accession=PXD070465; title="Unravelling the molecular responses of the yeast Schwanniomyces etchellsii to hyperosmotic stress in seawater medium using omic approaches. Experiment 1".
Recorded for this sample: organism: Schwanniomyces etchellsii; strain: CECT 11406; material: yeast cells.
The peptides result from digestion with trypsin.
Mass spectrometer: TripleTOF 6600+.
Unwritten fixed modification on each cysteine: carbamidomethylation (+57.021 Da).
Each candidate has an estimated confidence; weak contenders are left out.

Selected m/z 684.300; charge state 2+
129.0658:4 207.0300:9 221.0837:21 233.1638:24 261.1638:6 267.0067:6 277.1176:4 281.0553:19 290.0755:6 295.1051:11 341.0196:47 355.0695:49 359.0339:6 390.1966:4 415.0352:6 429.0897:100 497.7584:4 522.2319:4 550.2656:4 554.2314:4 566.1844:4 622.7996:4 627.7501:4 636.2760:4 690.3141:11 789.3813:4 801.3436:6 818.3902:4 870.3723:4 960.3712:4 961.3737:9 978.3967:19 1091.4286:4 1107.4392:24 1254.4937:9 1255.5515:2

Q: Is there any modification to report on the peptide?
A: Nope.

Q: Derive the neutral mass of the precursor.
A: Neutral mass = 2 × (m/z − 1.00728) = 1366.585 Da.

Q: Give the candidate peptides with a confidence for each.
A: IFECQGNENEK, 99%

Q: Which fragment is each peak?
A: 233.1638 a2, 261.1638 b2, 390.1966 b3, 554.2314 y9++, 627.7501 y10++, 690.3141 y6, 801.3436 y7-NH3, 960.3712 b8-H2O, 961.3737 b8-NH3, 978.3967 b8, 1107.4392 y9, 1254.4937 y10

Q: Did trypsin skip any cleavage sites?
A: Zero.

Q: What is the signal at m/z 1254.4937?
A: Peak at m/z 1254.4937, assigned y10: the last 10 residues (FECQGNENEK), charge 1+.